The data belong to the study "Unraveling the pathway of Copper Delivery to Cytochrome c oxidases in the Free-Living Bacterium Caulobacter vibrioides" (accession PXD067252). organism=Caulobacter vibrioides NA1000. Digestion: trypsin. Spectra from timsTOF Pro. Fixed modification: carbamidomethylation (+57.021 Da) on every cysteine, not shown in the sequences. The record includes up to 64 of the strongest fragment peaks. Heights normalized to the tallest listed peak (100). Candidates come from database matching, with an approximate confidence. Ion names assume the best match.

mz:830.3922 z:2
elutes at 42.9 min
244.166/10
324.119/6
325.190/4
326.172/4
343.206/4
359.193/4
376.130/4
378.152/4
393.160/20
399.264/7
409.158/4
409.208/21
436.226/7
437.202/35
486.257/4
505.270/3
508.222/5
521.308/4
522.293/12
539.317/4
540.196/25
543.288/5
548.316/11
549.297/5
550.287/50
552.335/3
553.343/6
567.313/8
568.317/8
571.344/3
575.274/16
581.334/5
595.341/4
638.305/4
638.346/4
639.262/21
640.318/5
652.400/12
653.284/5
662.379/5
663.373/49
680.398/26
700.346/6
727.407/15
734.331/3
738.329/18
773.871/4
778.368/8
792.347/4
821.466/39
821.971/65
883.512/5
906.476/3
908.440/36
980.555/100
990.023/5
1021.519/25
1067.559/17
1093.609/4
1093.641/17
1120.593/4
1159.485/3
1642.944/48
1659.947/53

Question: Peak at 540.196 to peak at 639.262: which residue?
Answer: Gap 99.066: valine (V), residue mass 99.068.

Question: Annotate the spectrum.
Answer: 244.166 -> y2 +PK, 359.193 -> y3 +D, 575.274 -> y5 +SE, 738.329 -> y6 +Y, 908.440 -> y8 +GL, 1021.519 -> y9 +I, 1120.593 -> y10 +V, 393.160 -> b3 +NFM, 540.196 -> b4 +M(ox), 639.262 -> b5 +V, 376.130 -> b3-17, 734.331 -> b6-18, 792.347 -> b7-17, 378.152 -> internal-MM(ox)V

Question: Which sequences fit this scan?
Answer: NFMM(ox)VIGLYSEDPK (98%)
Likely interfering peptide: QPDLLIPGVIAAEPAR/2 at m/z 830.48, with 543.288 -> y5, 567.313 -> b5, 680.398 -> b6, 727.407 -> y7, 980.555 -> y10, 1093.641 -> y11